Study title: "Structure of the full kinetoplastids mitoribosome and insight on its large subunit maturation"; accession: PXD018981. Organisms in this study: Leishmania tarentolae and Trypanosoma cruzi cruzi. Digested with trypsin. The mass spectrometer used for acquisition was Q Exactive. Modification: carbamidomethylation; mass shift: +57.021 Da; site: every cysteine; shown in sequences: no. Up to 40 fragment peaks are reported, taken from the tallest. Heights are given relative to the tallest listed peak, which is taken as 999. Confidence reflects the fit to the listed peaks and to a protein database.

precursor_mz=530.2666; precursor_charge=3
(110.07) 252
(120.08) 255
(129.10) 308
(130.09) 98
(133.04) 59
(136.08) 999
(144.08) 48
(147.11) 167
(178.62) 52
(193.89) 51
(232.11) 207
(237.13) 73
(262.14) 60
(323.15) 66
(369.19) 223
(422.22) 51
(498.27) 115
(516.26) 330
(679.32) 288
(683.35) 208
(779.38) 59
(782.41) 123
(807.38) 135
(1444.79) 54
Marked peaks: 147.11 = y1; 262.14 = y2; 498.27 = y4; 683.35 = y6; 782.41 = y7; 369.19 = b3; 516.26 = b4; 679.32 = b5; 807.38 = b6; 129.10 = y1-H2O; 130.09 = y1-NH3; 237.13 = b2-NH3; 779.38 = a6; 323.15 = internal GQH; 110.07 = H immonium; 120.08 = F immonium; 136.08 = Y immonium
Ranked matches:
1) RPDFYQVGQHVDK (prob. 99%)
Modifications: none; Precursor mass error: -0.9 ppm; Explained intensity: 88%; Bonds covered: 8 of 12; From protein: Enoyl-CoA hydratase/isomerase domain-containing protein (LtaPh_3633800, A0A640KUU3); Precursor neutral mass: 1587.778 Da